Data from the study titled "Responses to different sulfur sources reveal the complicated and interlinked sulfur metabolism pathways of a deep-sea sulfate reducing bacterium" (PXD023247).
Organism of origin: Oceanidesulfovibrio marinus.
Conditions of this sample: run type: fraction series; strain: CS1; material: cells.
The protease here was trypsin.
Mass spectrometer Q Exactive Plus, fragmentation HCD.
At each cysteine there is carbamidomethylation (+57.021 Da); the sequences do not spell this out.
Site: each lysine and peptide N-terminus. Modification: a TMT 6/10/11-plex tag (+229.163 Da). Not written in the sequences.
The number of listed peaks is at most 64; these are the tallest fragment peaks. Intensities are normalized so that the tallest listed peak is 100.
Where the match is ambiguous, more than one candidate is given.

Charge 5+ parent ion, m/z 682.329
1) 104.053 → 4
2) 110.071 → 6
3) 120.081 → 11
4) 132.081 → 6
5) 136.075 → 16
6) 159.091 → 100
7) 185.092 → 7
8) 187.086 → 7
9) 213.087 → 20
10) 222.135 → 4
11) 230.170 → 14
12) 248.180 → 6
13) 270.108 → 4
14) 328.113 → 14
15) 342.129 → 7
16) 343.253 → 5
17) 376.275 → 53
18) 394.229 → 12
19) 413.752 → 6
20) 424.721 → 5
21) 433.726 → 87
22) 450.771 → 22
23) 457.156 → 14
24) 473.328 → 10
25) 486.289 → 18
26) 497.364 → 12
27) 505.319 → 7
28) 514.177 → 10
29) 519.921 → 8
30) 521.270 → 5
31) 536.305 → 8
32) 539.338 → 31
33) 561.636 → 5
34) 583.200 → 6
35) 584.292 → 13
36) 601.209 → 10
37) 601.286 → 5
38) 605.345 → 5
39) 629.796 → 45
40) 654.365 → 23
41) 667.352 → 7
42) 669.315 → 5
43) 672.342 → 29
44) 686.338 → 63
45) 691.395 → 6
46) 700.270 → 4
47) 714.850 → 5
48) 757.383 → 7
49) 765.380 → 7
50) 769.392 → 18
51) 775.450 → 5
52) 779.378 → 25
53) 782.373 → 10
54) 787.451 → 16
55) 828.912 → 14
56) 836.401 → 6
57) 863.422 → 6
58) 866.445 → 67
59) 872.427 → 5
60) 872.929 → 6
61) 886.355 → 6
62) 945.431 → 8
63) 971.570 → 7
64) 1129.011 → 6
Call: LLGSHSGCCGIWVSGPDEDWVPDDYK [99%]
Modifications: only the fixed ones
Formula: C145[13C]8H225N35[15N]2O47S2
Bond coverage: 14 of 25
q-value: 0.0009
Protein: Adenylyl-sulfate reductase subunit alpha (DQK91_00230, A0A6P1ZPA3)
Location: 414-439
Neutral mass: 3406.609 Da
Cleavage: one end was not made by the enzyme
Stretches of unproven order: L2-C8, G15-D19, W20-V21
Peaks accounted for: 110.071 (imm H) | 136.075 (imm Y) | 159.091 (imm W) | 185.092 (internal PD-CO) | 213.087 (internal PD) | 230.170 (tag ion) | 270.108 (internal GPD) | 328.113 (internal PDD) | 342.129 (internal PDE) | 343.253 (b1) | 376.275 (y1) | 424.721 (y5-H2O(2+)) | 433.726 (y5(2+)) | 457.156 (internal PDED) | 521.270 (b8(2+)) | 539.338 (y2) | 601.286 (b9(2+)) | 629.796 (b10(2+)) | 654.365 (y3) | 686.338 (b11(2+)) | 769.392 (y4) | 779.378 (b12(2+)) | 828.912 (b13(2+)) | 863.422 (b14-H2O(2+)) | 866.445 (y5) | 872.427 (b14(2+)) | 872.929 (b14(2+)+i) | 1129.011 (b19(2+))